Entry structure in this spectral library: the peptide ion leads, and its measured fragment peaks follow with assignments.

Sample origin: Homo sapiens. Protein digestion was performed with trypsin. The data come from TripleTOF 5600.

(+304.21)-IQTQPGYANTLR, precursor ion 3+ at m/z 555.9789
101.072  106 <imm(Q)>;
136.076  124 <imm(Y)>;
141.095  52;
143.102  97;
145.106  87;
147.108  61;
153.108  52;
155.082  106 <int. PG>;
167.082  37;
175.119  118 <y1>;
193.098  37;
195.077  59;
201.183  48;
212.103  122 <int. QT-H2O>;
213.090  46;
230.115  68 <int. QT>;
288.204  36 <y2>;
290.151  33;
304.227  53;
305.209  236;
318.148  79;
389.183  48 <int. PGYA>;
390.300  100 <a1>;
417.293  60;
418.293  797 <b1>;
435.324  46;
503.293  87 <y4>;
518.354  40 <a2>;
546.350  392 <b2>;
574.331  210 <y5>;
629.387  133;
629.392  46 <b3-H2O>;
647.402  61 <b3>;
737.398  125 <y6>;
775.457  83 <b4>;
794.414  319 <y7>;
874.448  68 <y8-NH3>;
891.464  79;
891.469  1000 <y8>;
1002.504  38 <y9-NH3>
ID confidence: almost certain

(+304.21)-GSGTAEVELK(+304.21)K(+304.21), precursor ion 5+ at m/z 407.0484
102.054  227 <imm(E)>;
110.072  150;
139.085  109;
141.092  231;
143.103  355;
145.103  445;
147.109  287;
149.115  105;
157.098  99;
159.102  125;
163.111  139;
183.112  114;
201.087  189;
201.124  170;
201.182  1000;
203.182  522;
205.189  291;
215.129  197;
219.193  461;
221.194  173;
223.199  110;
229.120  117;
305.208  321;
305.209  784 <whole tag>;
362.229  374 <b1>;
431.253  110 <b2-H2O>;
449.265  145 <b2>;
451.316  995 <y1>;
461.298  169;
498.853  149 <y3++>;
506.277  261;
579.408  128;
589.321  441 <b4-H2O>;
607.338  214 <b4>;
632.365  115;
660.355  98 <b5-H2O>;
678.370  184 <b5>;
789.401  277 <b6-H2O>;
807.407  369 <b6>;
883.610  297 <y2>
ID confidence: almost certain